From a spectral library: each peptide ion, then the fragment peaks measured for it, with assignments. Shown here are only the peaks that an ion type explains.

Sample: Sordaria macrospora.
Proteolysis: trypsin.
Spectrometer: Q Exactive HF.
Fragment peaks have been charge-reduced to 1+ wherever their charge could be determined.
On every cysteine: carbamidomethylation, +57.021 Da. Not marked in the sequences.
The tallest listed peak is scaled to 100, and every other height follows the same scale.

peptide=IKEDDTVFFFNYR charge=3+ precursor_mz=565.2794
120.081 100 Imm-F
136.076 4 Imm-Y
175.120 3 y1
267.150 5 internal FF-CO
295.144 4 internal FF
371.236 2 b3
452.225 3 y3
599.291 16 y4
746.358 11 y5
801.403 3 b7
893.426 8 y6
ID confidence: secure

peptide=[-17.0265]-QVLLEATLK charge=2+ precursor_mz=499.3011
86.097 100 Imm-L/I
147.113 4 y1
183.113 5 a2
432.279 5 y4
561.321 14 y5
674.408 5 y6
ID confidence: secure

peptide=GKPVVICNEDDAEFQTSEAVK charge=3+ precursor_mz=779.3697
169.098 6 b2-NH3
186.124 46 b2
246.182 20 y2
288.120 19 internal SEA
296.198 66 internal PVV
316.116 4 internal DAE
317.220 31 y3
365.219 14 b4-NH3
377.183 4 internal FQT
382.245 11 b4
388.164 4 internal ICN
389.167 10 internal TSEA
404.126 5 internal CNE
409.283 21 internal PVVI
446.262 13 y4
464.286 9 b5-NH3
481.316 35 b5
519.153 10 internal CNED
533.293 44 y5
569.313 4 internal PVVIC
594.398 24 b6
634.342 100 y6
744.389 15 y7-H2O
745.373 40 y7-NH3
762.400 56 y7
868.470 9 b8
891.456 4 y8-H2O
909.471 92 y8
1020.500 5 y9-H2O
1038.512 38 y9
1109.554 5 y10
1227.562 5 b11
1298.596 6 b12
1339.608 4 y12
ID confidence: probable